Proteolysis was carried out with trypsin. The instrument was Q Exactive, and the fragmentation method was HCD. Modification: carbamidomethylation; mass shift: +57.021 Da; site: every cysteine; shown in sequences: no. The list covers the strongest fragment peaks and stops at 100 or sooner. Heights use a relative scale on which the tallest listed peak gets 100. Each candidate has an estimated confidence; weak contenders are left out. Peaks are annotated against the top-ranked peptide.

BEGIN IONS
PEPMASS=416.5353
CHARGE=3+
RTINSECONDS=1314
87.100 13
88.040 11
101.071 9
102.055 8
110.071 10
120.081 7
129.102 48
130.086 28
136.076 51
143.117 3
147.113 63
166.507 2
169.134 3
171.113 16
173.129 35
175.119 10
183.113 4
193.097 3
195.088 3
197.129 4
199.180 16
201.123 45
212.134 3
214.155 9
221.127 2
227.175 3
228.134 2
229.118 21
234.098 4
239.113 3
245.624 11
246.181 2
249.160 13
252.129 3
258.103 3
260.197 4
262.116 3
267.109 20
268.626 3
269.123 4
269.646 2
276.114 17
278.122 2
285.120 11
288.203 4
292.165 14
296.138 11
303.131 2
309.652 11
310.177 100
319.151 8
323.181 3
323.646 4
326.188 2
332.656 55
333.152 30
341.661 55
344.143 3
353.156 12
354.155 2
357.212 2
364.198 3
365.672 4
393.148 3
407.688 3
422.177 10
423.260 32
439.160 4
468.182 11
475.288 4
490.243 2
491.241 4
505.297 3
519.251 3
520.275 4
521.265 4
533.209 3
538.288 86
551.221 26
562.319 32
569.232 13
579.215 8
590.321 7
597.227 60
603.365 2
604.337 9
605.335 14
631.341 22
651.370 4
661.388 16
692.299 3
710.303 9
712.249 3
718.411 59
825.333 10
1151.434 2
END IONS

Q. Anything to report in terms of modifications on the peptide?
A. Yes: formylation on S5.

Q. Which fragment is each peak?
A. 147.113: y1 | 310.177: y2 | 423.260: y3 | 212.134: y3^2 | 538.288: y4 | 269.646: y4^2 | 651.370: y5 | 326.188: y5^2 | 296.138: b3 | 353.156: b4 | 468.182: b5 | 597.227: b6 | 710.303: b7 | 825.333: b8 | 129.102: y1-H2O | 130.086: y1-NH3 | 292.165: y2-H2O | 520.275: y4-H2O | 521.265: y4-NH3 | 278.122: b3-H2O | 579.215: b6-H2O | 692.299: b7-H2O | 569.232: a6 | 439.160: internal HGS(+27.99)E | 88.040: immonium D | 102.055: immonium E | 110.071: immonium H | 136.076: immonium Y

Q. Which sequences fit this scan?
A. GTHGS(+27.99)ELDIYK - 85%

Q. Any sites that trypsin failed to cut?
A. Count: 0.